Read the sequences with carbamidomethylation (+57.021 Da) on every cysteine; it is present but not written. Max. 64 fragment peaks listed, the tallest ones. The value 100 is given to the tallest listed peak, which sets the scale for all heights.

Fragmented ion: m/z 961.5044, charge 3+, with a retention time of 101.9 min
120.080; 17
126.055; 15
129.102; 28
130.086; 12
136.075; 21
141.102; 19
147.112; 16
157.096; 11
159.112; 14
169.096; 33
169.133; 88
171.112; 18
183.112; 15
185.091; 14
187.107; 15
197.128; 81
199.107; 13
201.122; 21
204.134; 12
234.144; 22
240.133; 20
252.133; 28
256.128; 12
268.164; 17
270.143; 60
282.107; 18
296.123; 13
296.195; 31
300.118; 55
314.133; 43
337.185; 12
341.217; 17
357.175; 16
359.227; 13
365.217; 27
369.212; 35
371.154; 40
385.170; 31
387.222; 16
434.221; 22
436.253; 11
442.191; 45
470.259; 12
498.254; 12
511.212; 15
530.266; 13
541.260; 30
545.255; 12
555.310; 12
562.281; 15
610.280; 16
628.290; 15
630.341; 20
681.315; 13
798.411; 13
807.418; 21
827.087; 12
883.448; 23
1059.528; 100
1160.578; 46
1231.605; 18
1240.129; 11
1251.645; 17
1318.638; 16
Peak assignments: y1 +K (147.112); y2 +S (234.144); y4 +AE (434.221); y5 +Q (562.281); y10 (1059.528); y10++ (530.266); y11 +T (1160.578); y12 +A (1231.605); y13 +S (1318.638); y16++ +PVV (807.418); b2 +IS (201.122); b4 +SV (387.222); y1-H2O (129.102); y1-NH3 (130.086); y5-NH3 (545.255); y16-H2O++ (798.411); y26-NH3++ (1240.129); b2-H2O (183.112); b3-H2O (270.143); b4-H2O (369.212); b14-H2O (1251.645); a4 (359.227); internal APV (268.164); internal PSD-H2O (282.107); internal PTD-H2O (296.123); internal PVV (296.195); internal PSD (300.118); internal PTD (314.133); internal DAAV (357.175); internal PSDA (371.154); internal PTDA (385.170); internal PSDAA (442.191); internal PTDAL (498.254); internal PSDAAV (541.260); internal PVVSAT (555.310)
Candidate: ISSVPSDAAVSAIAPVVSATPTDALQAESK - very likely
Modified residues: none
Chemical formula: C124H208N32O46
Calculated monoisotopic mass: 2881.4920 Da
Precursor error: -0.2 ppm
Intensity explained: 59%
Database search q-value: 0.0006

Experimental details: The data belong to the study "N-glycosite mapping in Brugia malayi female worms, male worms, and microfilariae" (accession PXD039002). The sample was prepared from Brugia malayi. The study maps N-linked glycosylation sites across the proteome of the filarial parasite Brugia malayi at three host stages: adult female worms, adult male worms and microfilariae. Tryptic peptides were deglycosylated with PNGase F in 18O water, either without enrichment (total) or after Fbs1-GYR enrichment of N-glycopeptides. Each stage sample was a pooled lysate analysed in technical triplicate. Sample conditions: material: microfilariae; time: microfilariae; treatment: PNGase F deglycosylation in 18O water; extract: total tryptic peptides (no enrichment). The protein sample was treated with trypsin for digestion. Note that the data were acquired on Q Exactive with HCD fragmentation.